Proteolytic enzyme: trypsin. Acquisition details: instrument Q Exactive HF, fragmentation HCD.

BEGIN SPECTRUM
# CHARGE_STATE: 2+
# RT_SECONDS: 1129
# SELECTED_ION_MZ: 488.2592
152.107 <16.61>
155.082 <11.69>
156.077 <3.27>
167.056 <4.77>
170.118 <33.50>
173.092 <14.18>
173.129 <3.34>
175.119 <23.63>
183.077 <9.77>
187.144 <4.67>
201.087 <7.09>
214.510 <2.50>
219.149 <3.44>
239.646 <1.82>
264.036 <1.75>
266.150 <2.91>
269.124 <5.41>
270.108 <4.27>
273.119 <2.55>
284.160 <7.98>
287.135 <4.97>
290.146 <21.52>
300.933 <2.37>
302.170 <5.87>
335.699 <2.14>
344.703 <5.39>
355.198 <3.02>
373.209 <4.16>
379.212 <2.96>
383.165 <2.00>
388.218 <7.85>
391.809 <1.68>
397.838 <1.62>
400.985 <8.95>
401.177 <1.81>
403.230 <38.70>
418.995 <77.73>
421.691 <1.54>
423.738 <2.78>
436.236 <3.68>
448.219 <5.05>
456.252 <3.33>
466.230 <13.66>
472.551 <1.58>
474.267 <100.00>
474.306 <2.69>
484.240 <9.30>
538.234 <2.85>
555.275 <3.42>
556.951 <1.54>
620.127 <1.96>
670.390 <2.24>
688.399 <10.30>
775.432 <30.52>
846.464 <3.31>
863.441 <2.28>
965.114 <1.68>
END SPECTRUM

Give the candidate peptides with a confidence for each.
EASK(hib)ALDR 0.90

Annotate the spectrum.
173.09 a(2), 175.12 y(1), 183.08 b(2)-H2O, 201.09 b(2), 270.11 b(3)-H2O, 273.12 y(2)-NH3, 284.16 int(SK(hib)-H2O), 290.15 y(2), 302.17 int(SK(hib)), 335.70 y(5)-H2O^2+, 344.70 y(5)^2+, 355.20 int(ASK(hib)-H2O), 373.21 int(ASK(hib)), 379.21 y(6)-H2O^2+, 388.22 y(6)^2+, 403.23 y(3), 423.74 y(7)^2+, 456.25 y(4)-H2O, 474.27 y(4), 484.24 b(4)-H2O, 555.28 b(5)-H2O, 670.39 y(5)-H2O, 688.40 y(5), 775.43 y(6), 846.46 y(7)

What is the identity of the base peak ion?
The peak at m/z 474.267 is assigned to y(4), which represents the last 4 residues (ALDR), charge 1+.